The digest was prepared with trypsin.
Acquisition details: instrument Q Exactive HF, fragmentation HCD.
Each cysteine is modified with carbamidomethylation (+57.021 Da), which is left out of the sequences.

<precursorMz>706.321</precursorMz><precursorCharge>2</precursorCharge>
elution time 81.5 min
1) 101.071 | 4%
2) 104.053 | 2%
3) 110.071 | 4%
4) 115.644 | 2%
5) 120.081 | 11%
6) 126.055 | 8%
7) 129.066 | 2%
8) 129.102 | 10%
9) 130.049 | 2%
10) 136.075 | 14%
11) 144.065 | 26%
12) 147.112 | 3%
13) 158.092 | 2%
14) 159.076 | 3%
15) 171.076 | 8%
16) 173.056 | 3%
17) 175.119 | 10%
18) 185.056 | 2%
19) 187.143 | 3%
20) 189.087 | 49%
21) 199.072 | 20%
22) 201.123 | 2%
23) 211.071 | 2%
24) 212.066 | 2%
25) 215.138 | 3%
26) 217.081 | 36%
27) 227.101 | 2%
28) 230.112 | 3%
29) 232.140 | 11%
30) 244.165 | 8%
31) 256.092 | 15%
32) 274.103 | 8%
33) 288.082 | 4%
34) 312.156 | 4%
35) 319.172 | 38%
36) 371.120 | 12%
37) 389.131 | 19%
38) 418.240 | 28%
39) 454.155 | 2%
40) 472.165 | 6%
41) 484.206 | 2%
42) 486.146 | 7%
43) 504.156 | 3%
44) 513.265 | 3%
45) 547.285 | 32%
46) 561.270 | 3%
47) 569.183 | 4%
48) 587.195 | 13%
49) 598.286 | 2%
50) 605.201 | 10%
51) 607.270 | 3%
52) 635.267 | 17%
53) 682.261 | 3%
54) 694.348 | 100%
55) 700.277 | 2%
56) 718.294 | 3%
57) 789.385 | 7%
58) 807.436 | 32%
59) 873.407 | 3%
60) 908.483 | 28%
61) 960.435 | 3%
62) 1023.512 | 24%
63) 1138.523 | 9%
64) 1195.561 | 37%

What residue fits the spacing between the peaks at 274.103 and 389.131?
Taking the difference yields 115.028, in agreement with aspartate (D), residue mass 115.027.

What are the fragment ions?
120.081 is Imm-F | 158.092 is y1-NH3+ | 159.076 is internal TG | 173.056 is internal GD | 175.119 is y1+ | 187.143 is internal TI-CO | 189.087 is a2+ | 199.072 is b2-H2O+ | 215.138 is internal TI | 217.081 is b2+ | 232.140 is y2+ | 256.092 is b3-H2O+ | 274.103 is b3+ | 288.082 is internal GDD | 319.172 is y3+ | 371.120 is b4-H2O+ | 389.131 is b4+ | 418.240 is y4+ | 486.146 is b5-H2O+ | 504.156 is b5+ | 547.285 is y5+ | 587.195 is b6-H2O+ | 598.286 is y11++ | 605.201 is b6+ | 694.348 is y6+ | 700.277 is b7-H2O+ | 718.294 is b7+ | 807.436 is y7+ | 908.483 is y8+ | 1023.512 is y9+ | 1138.523 is y10+ | 1195.561 is y11+

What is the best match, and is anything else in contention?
{"DTGDDTIFEVSGR": 0.99}